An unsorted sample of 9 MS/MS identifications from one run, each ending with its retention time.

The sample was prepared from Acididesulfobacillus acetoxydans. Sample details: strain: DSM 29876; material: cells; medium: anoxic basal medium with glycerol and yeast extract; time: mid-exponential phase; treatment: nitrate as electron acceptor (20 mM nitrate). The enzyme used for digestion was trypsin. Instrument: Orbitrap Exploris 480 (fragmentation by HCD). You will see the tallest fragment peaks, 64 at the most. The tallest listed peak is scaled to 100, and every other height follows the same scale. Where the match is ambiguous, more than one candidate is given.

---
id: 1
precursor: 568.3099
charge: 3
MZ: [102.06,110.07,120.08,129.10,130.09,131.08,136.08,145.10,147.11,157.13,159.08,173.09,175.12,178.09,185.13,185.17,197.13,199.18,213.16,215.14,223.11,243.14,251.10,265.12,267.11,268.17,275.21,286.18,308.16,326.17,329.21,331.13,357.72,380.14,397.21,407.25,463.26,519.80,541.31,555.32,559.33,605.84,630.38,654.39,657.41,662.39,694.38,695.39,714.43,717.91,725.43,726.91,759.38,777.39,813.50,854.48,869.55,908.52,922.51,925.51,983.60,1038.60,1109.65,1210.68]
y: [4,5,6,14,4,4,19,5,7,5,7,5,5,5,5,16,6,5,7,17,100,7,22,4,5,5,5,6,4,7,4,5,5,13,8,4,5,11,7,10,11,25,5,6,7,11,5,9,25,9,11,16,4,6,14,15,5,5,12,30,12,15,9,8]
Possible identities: {"SYEITALAEALHEKK": 0.99}
Assigned peaks: y1+ 147.11 | y2+ 275.21 | y4+ 541.31 | y5+ 654.39 | y6+ 725.43 | y7+ 854.48 | y8+ 925.51 | y8++ 463.26 | y9+ 1038.60 | y9++ 519.80 | y10+ 1109.65 | y10++ 555.32 | y11+ 1210.68 | y11++ 605.84 | y12++ 662.39 | y13++ 726.91 | b2+ 251.10 | b3+ 380.14 | y1-H2O+ 129.10 | y1-NH3+ 130.09 | y13-H2O++ 717.91 | a2+ 223.11 | internal TA-CO 145.10 | internal AL-CO 157.13 | internal TA 173.09 | internal AL 185.13 | internal IT-H2O 197.13 | internal IT 215.14 | internal EI 243.14 | internal HE 267.11 | internal ITA-H2O 268.17 | internal ITA 286.18 | Imm-E 102.06 | Imm-H 110.07 | Imm-Y 136.08
Another precursor seems to contribute: TGGDIYIGIVGPVRTGK, 3+, precursor 568.32. Ions: b2+ 159.08 | b4+ 331.13 | y6+ 657.41 | y7+ 714.43 | y8+ 813.50 | y10+ 983.60
Recorded at 26.7 min

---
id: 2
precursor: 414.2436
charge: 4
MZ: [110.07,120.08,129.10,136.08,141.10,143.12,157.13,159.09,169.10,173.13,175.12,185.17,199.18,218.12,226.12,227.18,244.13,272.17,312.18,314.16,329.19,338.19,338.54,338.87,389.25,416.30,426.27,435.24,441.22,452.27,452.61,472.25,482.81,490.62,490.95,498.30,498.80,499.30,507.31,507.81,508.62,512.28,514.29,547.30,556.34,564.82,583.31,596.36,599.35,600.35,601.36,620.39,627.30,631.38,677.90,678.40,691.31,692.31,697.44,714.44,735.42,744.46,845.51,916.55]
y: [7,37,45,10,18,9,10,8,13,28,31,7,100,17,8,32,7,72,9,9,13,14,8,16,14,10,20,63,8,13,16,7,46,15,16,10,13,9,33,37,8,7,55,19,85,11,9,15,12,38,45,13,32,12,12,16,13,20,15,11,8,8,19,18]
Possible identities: {"IADDKFIVRPGIPGR": 0.99}
Assigned peaks: y1+ 175.12 | y3+ 329.19 | y6+ 596.36 | y8++ 426.27 | y9++ 482.81 | y10++ 556.34 | y11++ 620.39 | y12++ 677.90 | y12+++ 452.27 | y13++ 735.42 | y13+++ 490.62 | y14+++ 514.29 | a2+ 157.13 | Imm-F 120.08 | y12+++ isotope 452.61 | y13+++ isotope 490.95 | y12++ isotope 678.40
Recorded at 20.1 min

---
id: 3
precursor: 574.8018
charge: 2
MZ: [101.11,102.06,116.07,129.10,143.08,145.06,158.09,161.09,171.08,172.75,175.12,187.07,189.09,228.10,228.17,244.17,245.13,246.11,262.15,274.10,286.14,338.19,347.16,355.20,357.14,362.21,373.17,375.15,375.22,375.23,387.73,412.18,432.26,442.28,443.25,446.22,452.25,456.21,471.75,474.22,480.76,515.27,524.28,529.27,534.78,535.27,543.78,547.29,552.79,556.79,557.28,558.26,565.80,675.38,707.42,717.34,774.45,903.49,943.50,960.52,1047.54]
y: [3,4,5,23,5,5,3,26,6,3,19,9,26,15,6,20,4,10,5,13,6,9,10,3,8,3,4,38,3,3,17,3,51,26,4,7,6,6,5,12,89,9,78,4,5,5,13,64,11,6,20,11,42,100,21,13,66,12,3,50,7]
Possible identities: {"STGEVVINSSR": 0.99}
Assigned peaks: y1+ 175.12 | y2+ 262.15 | y6+ 675.38 | y6++ 338.19 | y7+ 774.45 | y7++ 387.73 | y8+ 903.49 | y8++ 452.25 | y9+ 960.52 | y9++ 480.76 | b2+ 189.09 | b3+ 246.11 | b4+ 375.15 | b5+ 474.22 | y1-NH3+ 158.09 | y2-NH3+ 245.13 | y8-H2O++ 443.25 | y9-NH3+ 943.50 | y9-H2O++ 471.75 | b2-H2O+ 171.08 | b3-H2O+ 228.10 | b4-H2O+ 357.14 | b5-H2O+ 456.21 | a2+ 161.09 | a4+ 347.16 | a5+ 446.22 | p-H2O++ 565.80 | internal GE 187.07 | internal GEV 286.14 | Imm-E 102.06
Recorded at 6.2 min

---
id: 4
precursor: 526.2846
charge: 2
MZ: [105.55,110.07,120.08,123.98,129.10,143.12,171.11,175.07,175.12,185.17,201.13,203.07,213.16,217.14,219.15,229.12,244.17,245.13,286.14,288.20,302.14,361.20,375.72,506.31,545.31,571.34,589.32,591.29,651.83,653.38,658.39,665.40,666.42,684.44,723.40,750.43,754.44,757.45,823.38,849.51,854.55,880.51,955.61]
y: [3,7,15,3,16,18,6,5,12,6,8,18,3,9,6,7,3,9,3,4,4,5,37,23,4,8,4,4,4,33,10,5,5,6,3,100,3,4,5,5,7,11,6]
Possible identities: {"SDVPFAFLR": 0.99}
Assigned peaks: y1+ 175.12 | y2+ 288.20 | y4+ 506.31 | y5+ 653.38 | y6+ 750.43 | y6++ 375.72 | y7+ 849.51 | b2+ 203.07 | b3+ 302.14 | a2+ 175.07 | internal PF-CO 217.14 | internal PF 245.13 | Imm-F 120.08
Recorded at 33.9 min

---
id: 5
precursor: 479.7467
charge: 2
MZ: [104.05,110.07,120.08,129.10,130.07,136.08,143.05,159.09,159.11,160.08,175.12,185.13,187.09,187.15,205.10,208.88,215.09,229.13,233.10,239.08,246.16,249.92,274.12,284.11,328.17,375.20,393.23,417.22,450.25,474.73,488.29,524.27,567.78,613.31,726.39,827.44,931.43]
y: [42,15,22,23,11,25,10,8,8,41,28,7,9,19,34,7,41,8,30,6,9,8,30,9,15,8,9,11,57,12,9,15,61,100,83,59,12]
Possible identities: {"MTLYGFAR": 0.99}
Assigned peaks: y1+ 175.12 | y2+ 246.16 | y3+ 393.23 | y4+ 450.25 | y5+ 613.31 | y6+ 726.39 | y7+ 827.44 | b2+ 233.10 | y2-NH3+ 229.13 | b2-H2O+ 215.09 | b3-H2O+ 328.17 | a2+ 205.10 | Imm-M 104.05 | Imm-F 120.08 | Imm-Y 136.08
Recorded at 26.6 min

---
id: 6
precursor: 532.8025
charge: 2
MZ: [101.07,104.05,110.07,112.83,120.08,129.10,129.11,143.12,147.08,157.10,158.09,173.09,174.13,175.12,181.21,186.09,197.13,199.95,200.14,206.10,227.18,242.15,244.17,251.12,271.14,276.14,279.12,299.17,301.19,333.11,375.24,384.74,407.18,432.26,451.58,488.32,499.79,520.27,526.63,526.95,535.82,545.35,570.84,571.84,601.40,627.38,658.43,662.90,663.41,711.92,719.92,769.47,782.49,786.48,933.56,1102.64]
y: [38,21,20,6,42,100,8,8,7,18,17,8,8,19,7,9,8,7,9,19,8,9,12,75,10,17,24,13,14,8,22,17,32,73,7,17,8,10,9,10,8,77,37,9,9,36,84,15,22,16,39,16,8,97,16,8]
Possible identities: {"MFQLLGLSR": 0.99}
Assigned peaks: y1+ 175.12 | y3+ 375.24 | y4+ 432.26 | y5+ 545.35 | y6+ 658.43 | y7+ 786.48 | y8+ 933.56 | b2+ 279.12 | b3+ 407.18 | b4+ 520.27 | y1-NH3+ 158.09 | y7-NH3+ 769.47 | y7-H2O++ 384.74 | a2+ 251.12 | internal LL 227.18 | internal QL 242.15 | internal FQ 276.14 | Imm-Q 101.07 | Imm-M 104.05 | Imm-F 120.08 | Imm-R 129.11
Recorded at 33.6 min

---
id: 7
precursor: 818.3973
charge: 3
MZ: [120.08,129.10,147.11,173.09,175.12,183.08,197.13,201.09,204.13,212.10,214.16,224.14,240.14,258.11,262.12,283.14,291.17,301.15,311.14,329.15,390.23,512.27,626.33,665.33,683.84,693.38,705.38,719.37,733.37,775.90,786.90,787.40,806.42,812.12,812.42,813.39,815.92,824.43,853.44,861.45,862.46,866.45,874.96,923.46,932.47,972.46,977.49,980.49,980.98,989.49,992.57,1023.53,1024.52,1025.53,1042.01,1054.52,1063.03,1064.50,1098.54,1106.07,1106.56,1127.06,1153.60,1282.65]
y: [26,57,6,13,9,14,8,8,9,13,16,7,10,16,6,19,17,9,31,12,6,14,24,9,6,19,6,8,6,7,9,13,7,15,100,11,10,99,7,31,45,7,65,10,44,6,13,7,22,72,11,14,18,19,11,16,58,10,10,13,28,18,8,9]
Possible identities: {"EAGAFNDTPLADLDSKDYAQRR": 0.99}
Assigned peaks: y1+ 175.12 | y5+ 693.38 | y8+ 1023.53 | y8++ 512.27 | y10++ 626.33 | y11++ 683.84 | y12++ 719.37 | y13++ 775.90 | y14++ 824.43 | y15++ 874.96 | y16++ 932.47 | y17++ 989.49 | y18++ 1063.03 | y19++ 1098.54 | y20++ 1127.06 | b2+ 201.09 | b3+ 258.11 | b4+ 329.15 | y14-NH3++ 815.92 | y15-NH3++ 866.45 | y16-H2O++ 923.46 | y17-H2O++ 980.49 | y17-NH3++ 980.98 | y18-NH3++ 1054.52 | b2-H2O+ 183.08 | b4-H2O+ 311.14 | a2+ 173.09 | a4+ 301.15 | internal FN 262.12 | Imm-F 120.08
Another precursor seems to contribute: QLKESPWASAAEKYPVGSMVSGK, 3+, precursor 817.42. Ions: y1+ 147.11 | y2+ 204.13 | y3+ 291.17 | y4+ 390.23 | y7+ 665.33 | y9+ 861.45 | y10+ 1024.52
Recorded at 25.3 min

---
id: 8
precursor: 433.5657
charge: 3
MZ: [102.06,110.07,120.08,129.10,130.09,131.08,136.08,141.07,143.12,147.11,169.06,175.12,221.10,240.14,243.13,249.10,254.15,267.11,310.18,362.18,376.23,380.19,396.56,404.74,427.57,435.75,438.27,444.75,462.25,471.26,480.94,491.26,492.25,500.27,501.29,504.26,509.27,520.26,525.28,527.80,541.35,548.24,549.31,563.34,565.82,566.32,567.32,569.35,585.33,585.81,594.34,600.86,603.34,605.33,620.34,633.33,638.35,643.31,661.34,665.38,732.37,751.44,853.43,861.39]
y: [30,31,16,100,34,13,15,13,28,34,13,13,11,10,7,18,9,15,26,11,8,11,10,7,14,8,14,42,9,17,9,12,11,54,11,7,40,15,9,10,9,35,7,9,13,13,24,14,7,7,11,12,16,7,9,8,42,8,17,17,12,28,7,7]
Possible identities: {"[-17.0265]-QGLEHLAEKYK": 0.99}
Assigned peaks: y1+ 147.11 | y2+ 310.18 | y3+ 438.27 | y4+ 567.32 | y5+ 638.35 | y6+ 751.44 | y6++ 376.23 | y7++ 444.75 | y8++ 509.27 | y9++ 565.82 | y10++ 594.34 | b2+ 169.06 | b5+ 548.24 | b6+ 661.34 | b7+ 732.37 | b8+ 861.39 | y1-H2O+ 129.10 | y1-NH3+ 130.09 | y4-H2O+ 549.31 | y5-H2O+ 620.34 | y7-H2O++ 435.75 | y8-H2O++ 500.27 | y10-H2O++ 585.33 | y10-NH3++ 585.81 | b6-H2O+ 643.31 | a2+ 141.07 | a3+ 254.15 | a6+ 633.33 | p-H2O+++ 427.57 | internal LE 243.13 | internal EH-H2O 249.10 | internal EH 267.11 | internal LEH-H2O 362.18 | internal LEH 380.19 | Imm-E 102.06 | Imm-H 110.07 | Imm-Y 136.08 | y9++ isotope 566.32
Recorded at 19.9 min

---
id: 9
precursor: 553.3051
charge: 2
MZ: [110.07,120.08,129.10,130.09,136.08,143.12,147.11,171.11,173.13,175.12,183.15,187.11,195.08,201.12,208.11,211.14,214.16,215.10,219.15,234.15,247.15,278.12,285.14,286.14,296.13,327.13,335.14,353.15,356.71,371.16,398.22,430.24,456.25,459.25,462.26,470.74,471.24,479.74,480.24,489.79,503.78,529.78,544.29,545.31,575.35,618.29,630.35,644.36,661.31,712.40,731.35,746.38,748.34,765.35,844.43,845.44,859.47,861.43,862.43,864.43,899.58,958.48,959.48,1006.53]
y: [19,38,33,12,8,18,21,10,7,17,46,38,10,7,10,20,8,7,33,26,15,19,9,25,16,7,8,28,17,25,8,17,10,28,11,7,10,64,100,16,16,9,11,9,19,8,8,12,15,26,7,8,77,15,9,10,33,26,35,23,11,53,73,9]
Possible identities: {"VFFHLVESK": 0.90}
Assigned peaks: y1+ 147.11 | y2+ 234.15 | y4+ 462.26 | y5+ 575.35 | y6+ 712.40 | y6++ 356.71 | y7+ 859.47 | y7++ 430.24 | y8+ 1006.53 | y8++ 503.78 | b2+ 247.15 | b5+ 644.36 | y1-H2O+ 129.10 | y1-NH3+ 130.09 | a2+ 219.15 | internal FHL 398.22 | Imm-H 110.07 | Imm-F 120.08
Recorded at 23.1 min